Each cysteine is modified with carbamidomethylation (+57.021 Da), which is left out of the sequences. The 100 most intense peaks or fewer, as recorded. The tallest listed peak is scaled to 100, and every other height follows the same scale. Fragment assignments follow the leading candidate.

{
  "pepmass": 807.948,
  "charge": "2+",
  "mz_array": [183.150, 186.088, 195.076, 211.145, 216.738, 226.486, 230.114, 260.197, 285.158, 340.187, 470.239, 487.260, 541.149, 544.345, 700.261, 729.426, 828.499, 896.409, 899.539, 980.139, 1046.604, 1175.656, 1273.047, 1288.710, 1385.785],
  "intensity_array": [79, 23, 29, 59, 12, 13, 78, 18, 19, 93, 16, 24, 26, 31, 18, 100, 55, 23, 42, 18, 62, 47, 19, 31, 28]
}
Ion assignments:
* 260.20 = y2 +LK
* 1046.60 = y8
* 1175.66 = y9 +E
* 1385.79 = y11 +PL
* 230.11 = b2 +TQ
* 340.19 = internal PLE
Interpretation: TQPLEKLKQECLK, probability 0.90
Modified residues: only the fixed ones | Elemental formula: C70H123N19O22S | Matched intensity: 34% | Backbone bonds with an ion: 4 of 12 | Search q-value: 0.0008 | Protein: Fibrous sheath-interacting protein 2 (FSIP2, Q5CZC0) | Taxon: Homo sapiens | Residues whose order the peaks leave open: T1-Q2, P3-L4, K6-C11, L12-K13

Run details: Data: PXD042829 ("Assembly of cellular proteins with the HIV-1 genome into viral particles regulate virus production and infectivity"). The sample is from Homo sapiens. The protein sample was treated with trypsin for digestion. MS/MS acquired on Q Exactive. Peaks come from MaxQuant's processed lists, in which most multiply charged fragments are given as 1+.